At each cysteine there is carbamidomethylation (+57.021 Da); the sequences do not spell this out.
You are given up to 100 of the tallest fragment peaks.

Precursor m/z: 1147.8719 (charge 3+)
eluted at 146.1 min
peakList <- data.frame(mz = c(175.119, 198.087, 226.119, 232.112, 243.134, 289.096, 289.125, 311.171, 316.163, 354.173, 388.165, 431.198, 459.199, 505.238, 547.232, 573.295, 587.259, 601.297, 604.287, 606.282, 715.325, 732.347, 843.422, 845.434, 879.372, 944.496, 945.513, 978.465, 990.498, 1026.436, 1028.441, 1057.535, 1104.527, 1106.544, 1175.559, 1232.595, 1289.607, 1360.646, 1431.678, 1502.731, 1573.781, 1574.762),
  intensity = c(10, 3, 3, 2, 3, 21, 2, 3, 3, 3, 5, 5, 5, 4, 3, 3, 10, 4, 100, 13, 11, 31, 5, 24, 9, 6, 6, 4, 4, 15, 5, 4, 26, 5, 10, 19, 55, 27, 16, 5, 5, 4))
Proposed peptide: GCAVASDAFFPFADGLLEAAAAGGACVIQPGGSMR, very high, 99%
PTMs: only the fixed ones
Chemical formula: C149H229N41O47S3
Calculated mass: 3440.5952 Da
Explained intensity: 84%
Protein match: Bifunctional purine biosynthesis protein PurH (purH, Q5LN38)
Species: Ruegeria pomeroyi
Observed mass: 3440.594 Da
Residues whose order the peaks leave open: G1-A3, S6-F9, P11-E18, P30-M34
Peak assignments:
175.119	y1
226.119	QP internal
243.134	LE internal
289.096	b3
316.163	PFA internal
388.165	b4
459.199	b5
587.259	y6-17
601.297	PFADGL internal
604.287	y6
715.325	y7-17
732.347	y7
845.434	y8
879.372	b9
944.496	y9
1026.436	b10
1104.527	y10
1175.559	y11
1232.595	y12
1289.607	y13
1360.646	y14
1431.678	y15
1502.731	y16
1573.781	y17

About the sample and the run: Species in the dataset: Alteromonas macleodii and Ruegeria pomeroyi DSS-3. Sample conditions: strain: DSS-3; material: cells; medium: acetate. Digestion enzyme: trypsin. Mass spectrometer used: Orbitrap Fusion.